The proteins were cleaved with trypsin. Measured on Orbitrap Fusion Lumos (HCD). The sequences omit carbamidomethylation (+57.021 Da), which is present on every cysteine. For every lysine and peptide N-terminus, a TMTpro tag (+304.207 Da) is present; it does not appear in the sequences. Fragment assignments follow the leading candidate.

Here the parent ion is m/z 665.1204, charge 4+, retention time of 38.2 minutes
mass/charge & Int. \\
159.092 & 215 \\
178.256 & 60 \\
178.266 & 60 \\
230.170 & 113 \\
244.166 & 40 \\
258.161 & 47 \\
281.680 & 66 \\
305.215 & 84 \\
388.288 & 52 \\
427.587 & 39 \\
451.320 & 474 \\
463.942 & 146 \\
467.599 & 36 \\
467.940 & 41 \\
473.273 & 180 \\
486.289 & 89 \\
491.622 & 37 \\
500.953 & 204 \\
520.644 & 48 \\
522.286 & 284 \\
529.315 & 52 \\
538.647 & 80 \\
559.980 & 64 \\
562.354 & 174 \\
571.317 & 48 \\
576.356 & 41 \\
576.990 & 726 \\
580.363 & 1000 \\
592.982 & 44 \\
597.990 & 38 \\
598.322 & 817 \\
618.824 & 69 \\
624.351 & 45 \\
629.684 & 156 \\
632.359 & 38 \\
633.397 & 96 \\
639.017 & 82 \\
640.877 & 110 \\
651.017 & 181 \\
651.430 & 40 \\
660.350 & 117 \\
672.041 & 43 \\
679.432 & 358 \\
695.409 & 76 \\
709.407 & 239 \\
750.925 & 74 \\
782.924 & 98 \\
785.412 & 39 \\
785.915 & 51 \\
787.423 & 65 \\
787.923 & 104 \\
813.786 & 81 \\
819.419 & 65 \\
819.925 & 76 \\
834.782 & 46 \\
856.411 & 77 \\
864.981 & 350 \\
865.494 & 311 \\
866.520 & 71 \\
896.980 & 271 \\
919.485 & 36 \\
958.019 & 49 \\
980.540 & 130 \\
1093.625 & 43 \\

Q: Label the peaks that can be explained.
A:
451.320: y1
580.363: y2
679.432: y3
980.540: y5
1093.625: y6
576.356: b4++
640.877: b5++
427.587: b5+++
709.407: b6++
473.273: b6+++
782.924: b7++
522.286: b7+++
559.980: b8+++
896.980: b9++
598.322: b9+++
660.350: b10+++
562.354: y2-H2O
281.680: y2-H2O++
632.359: b5-NH3++
159.092: immonium W
305.215: tag ion

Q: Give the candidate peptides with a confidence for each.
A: RKEEEHM[Oxidation]IDWVEK
Probability correct: 99%

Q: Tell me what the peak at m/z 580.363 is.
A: The signal at m/z 580.363 is annotated y2: the last 2 residues (EK), charge 1+.

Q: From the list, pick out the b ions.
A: b4, b5, b6, b7, b8, b9 and b10.